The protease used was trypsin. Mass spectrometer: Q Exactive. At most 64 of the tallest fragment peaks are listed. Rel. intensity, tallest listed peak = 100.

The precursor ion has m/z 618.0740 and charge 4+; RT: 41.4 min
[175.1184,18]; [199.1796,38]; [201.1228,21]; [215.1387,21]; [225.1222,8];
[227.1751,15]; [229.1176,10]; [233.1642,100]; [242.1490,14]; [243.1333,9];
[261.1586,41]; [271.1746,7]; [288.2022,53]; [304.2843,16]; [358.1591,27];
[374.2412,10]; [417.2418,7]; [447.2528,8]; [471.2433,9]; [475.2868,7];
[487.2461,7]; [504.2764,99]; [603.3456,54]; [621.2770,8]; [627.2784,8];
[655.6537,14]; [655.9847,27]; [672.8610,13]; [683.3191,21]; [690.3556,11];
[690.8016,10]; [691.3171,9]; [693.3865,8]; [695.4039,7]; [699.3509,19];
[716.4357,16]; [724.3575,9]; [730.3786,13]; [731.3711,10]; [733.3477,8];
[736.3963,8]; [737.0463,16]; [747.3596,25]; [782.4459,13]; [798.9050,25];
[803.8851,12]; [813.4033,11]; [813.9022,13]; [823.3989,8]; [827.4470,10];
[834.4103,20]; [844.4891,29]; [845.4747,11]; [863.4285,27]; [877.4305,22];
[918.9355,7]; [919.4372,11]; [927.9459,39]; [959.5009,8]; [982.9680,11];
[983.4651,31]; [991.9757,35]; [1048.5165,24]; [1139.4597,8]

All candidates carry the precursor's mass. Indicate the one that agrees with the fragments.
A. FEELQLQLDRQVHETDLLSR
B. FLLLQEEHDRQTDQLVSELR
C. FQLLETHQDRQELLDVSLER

B. Matching b and y ions: 2 for A, 22 for B and 4 for C.

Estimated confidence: 99%
Peak assignments:
mz,ion
233.1642,a2
504.2764,y4
603.3456,y5
288.2022,y2
261.1586,b2
927.9459,y15++
199.1796,LL-CO internal
991.9757,y16++
983.4651,y16-NH3++
844.4891,y7
863.4285,y14++
798.9050,y13++
747.3596,b12-NH3++
1048.5165,y17++
877.4305,b14++
215.1387,EL-CO internal
699.3509,y17+++
175.1184,y1
737.0463,y18+++
716.4357,y6
227.1751,LL internal
242.1490,LQ internal
730.3786,y12++
813.9022,b13++ M+1
672.8610,y11++
813.4033,b13++
982.9680,y16-H2O++
919.4372,y15-NH3++
374.2412,b3
827.4470,y7-NH3
243.1333,EL internal
225.1222,EL-H2O internal
959.5009,y8
417.2418,y3
918.9355,y15-H2O++
487.2461,y12+++
271.1746,y2-NH3